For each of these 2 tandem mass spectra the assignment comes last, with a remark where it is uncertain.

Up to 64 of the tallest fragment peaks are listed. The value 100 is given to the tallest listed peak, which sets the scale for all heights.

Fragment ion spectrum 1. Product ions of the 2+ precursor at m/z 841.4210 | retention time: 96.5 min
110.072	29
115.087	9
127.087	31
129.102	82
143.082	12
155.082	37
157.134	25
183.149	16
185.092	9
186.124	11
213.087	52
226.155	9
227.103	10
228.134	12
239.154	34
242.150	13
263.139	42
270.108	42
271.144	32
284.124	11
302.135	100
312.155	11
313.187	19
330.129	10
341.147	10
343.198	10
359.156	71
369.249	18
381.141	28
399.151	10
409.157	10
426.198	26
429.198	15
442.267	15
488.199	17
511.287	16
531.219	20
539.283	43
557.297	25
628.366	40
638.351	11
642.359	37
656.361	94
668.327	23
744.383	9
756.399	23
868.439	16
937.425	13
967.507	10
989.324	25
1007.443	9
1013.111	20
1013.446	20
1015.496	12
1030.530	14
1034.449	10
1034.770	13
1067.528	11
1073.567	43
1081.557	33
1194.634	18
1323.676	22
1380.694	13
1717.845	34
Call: KVDVDVPDVNIEGPDA
P(correct): 99%
Peak annotations:
110.072	29	unassigned
115.087	9	unassigned
127.087	31	unassigned
129.102	82	unassigned
143.082	12	unassigned
155.082	37	unassigned
157.134	25	unassigned
183.149	16	unassigned
185.092	9	unassigned
186.124	11	unassigned
213.087	52	unassigned
226.155	9	unassigned
227.103	10	unassigned
228.134	12	unassigned
239.154	34	unassigned
242.150	13	unassigned
263.139	42	unassigned
270.108	42	int GPD
271.144	32	unassigned
284.124	11	y3-H2O
302.135	100	y3
312.155	11	int DVP
313.187	19	unassigned
330.129	10	int DVD
341.147	10	y4-H2O
343.198	10	b3
359.156	71	y4
369.249	18	unassigned
381.141	28	unassigned
399.151	10	int EGPD
409.157	10	unassigned
426.198	26	int PDVN
429.198	15	int VDVD
442.267	15	b4
488.199	17	y5
511.287	16	unassigned
531.219	20	unassigned
539.283	43	b5-H2O
557.297	25	b5
628.366	40	a6
638.351	11	b6-H2O
642.359	37	unassigned
656.361	94	b6
668.327	23	int PDVNIE
744.383	9	unassigned
756.399	23	unassigned
868.439	16	b8
937.425	13	unassigned
967.507	10	b9
989.324	25	unassigned
1007.443	9	unassigned
1013.111	20	unassigned
1013.446	20	unassigned
1015.496	12	unassigned
1030.530	14	unassigned
1034.449	10	unassigned
1034.770	13	unassigned
1067.528	11	unassigned
1073.567	43	unassigned
1081.557	33	b10
1194.634	18	b11
1323.676	22	b12
1380.694	13	b13
1717.845	34	unassigned

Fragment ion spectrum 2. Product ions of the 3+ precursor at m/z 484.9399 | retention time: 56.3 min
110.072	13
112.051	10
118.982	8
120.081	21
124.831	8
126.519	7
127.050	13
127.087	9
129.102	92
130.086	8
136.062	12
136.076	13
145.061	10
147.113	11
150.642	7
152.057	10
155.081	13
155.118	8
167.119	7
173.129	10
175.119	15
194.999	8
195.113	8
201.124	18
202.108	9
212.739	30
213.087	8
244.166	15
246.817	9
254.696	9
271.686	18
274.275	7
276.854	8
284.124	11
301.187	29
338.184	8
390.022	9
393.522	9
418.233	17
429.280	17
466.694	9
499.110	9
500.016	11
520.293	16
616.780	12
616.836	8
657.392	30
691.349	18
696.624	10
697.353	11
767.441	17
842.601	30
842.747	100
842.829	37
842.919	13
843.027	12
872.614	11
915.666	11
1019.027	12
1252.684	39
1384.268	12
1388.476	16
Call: GDLKGPEVDIKGPK
P(correct): 50%
Could also be: GDLKGPEVDLKGPK [50%]
Peak annotations for the leading candidate:
110.072	13	unassigned
112.051	10	unassigned
118.982	8	unassigned
120.081	21	unassigned
124.831	8	unassigned
126.519	7	unassigned
127.050	13	unassigned
127.087	9	unassigned
129.102	92	y1-H2O
130.086	8	y1-NH3
136.062	12	unassigned
136.076	13	unassigned
145.061	10	a2
147.113	11	y1
150.642	7	unassigned
152.057	10	unassigned
155.081	13	unassigned
155.118	8	unassigned
167.119	7	unassigned
173.129	10	unassigned
175.119	15	unassigned
194.999	8	unassigned
195.113	8	unassigned
201.124	18	unassigned
202.108	9	unassigned
212.739	30	unassigned
213.087	8	unassigned
244.166	15	y2
246.817	9	unassigned
254.696	9	unassigned
271.686	18	y5(2+)
274.275	7	unassigned
276.854	8	unassigned
284.124	11	unassigned
301.187	29	y3
338.184	8	unassigned
390.022	9	unassigned
393.522	9	unassigned
418.233	17	unassigned
429.280	17	y4
466.694	9	unassigned
499.110	9	unassigned
500.016	11	unassigned
520.293	16	y10(2+)
616.780	12	unassigned
616.836	8	unassigned
657.392	30	y6
691.349	18	unassigned
696.624	10	unassigned
697.353	11	b7
767.441	17	unassigned
842.601	30	unassigned
842.747	100	unassigned
842.829	37	unassigned
842.919	13	unassigned
843.027	12	unassigned
872.614	11	unassigned
915.666	11	unassigned
1019.027	12	unassigned
1252.684	39	unassigned
1384.268	12	unassigned
1388.476	16	unassigned

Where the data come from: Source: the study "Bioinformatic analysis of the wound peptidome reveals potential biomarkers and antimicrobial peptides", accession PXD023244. The material is from Homo sapiens. The study characterizes the low molecular weight peptidome of human wound fluids (sterile acute drainage fluid after mastectomy, and dressing fluid from non-infected and infected facial skin graft wounds) to find biomarkers and antimicrobial peptides. The peptides under study were measured in the absence of a protease digestion step.